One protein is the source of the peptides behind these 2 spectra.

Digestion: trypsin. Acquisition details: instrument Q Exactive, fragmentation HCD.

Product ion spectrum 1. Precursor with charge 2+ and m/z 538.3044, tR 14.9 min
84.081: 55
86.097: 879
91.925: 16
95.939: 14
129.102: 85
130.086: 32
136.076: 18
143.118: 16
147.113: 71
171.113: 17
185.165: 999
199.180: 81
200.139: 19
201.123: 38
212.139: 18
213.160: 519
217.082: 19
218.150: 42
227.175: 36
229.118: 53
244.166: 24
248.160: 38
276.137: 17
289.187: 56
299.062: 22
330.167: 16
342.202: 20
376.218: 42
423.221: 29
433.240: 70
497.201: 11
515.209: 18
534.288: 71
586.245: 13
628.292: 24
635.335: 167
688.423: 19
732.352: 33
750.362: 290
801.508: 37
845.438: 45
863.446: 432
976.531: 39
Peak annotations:
ion	m/z
y1 +K	147.113
y2 +A	218.150
y3 +A	289.187
y4 +S	376.218
y5 +G	433.240
y6 +T	534.288
y7 +T	635.335
y8 +D	750.362
y9 +L	863.446
y10 +L	976.531
b2 +VL	213.160
y1-H2O	129.102
y1-NH3	130.086
y2-H2O	200.139
y2-NH3	201.123
y8-H2O	732.352
y9-H2O	845.438
y9-H2O²⁺	423.221
a2	185.165
int(LL-CO)	199.180
int(DT)	217.082
int(LL)	227.175
int(LD)	229.118
int(LDT)	330.167
int(LLD)	342.202
immonium K-NH3	84.081
immonium L/I	86.097
What it could be:
1. VLLDTTGSAAK | almost certain, 99%

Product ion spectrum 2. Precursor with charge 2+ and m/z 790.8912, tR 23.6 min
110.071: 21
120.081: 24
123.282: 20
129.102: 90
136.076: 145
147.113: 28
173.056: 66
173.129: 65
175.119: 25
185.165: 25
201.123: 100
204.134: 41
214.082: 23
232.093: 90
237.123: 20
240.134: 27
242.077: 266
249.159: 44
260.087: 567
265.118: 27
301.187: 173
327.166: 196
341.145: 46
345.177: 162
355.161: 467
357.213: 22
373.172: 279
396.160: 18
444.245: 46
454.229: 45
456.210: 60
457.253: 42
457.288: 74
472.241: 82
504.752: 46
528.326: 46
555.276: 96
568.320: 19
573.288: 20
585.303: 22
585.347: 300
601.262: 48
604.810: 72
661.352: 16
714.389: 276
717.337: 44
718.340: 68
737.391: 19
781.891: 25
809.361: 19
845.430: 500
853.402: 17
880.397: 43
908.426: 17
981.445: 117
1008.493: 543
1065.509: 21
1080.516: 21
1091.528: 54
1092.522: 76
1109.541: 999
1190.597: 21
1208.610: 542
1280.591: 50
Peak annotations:
ion	m/z
y1 +K	147.113
y2 +G	204.134
y3 +P	301.187
y4 +R	457.288
y5 +A	528.326
y6 +G	585.347
y7 +E	714.389
y8 +M	845.430
y9 +Y	1008.493
y9²⁺	504.752
y10 +T	1109.541
y10²⁺	555.276
y11 +V	1208.610
y11²⁺	604.810
y12²⁺ +I	661.352
b2 +DG	173.056
b3 +S	260.087
b4 +I	373.172
b5 +V	472.241
b6 +T	573.288
b12	1280.591
y1-H2O	129.102
y6-NH3	568.320
y10-H2O	1091.528
y10-NH3	1092.522
y11-H2O	1190.597
b3-H2O	242.077
b4-H2O	355.161
b5-H2O	454.229
b7-H2O	718.340
a3	232.093
a4	345.177
a5	444.245
precursor-H2O²⁺	781.891
int(SI-CO)	173.129
int(SI)	201.123
int(TY-CO)	237.123
int(TY)	265.118
int(GSIV)	357.213
int(TYM)	396.160
immonium Y	136.076
What it could be:
1. DGSIVTYMEGARPGK | almost certain, 99%

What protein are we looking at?
Alkyl hydroperoxide reductase/ Thiol specific antioxidant/ Mal allergen (Cthe_1947, A3DGT6, Acetivibrio thermocellus).

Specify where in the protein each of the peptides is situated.
VLLDTTGSAAK (148-158), DGSIVTYMEGARPGK (174-188).

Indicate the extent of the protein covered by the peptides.
26 of the 198 residues, or 13%.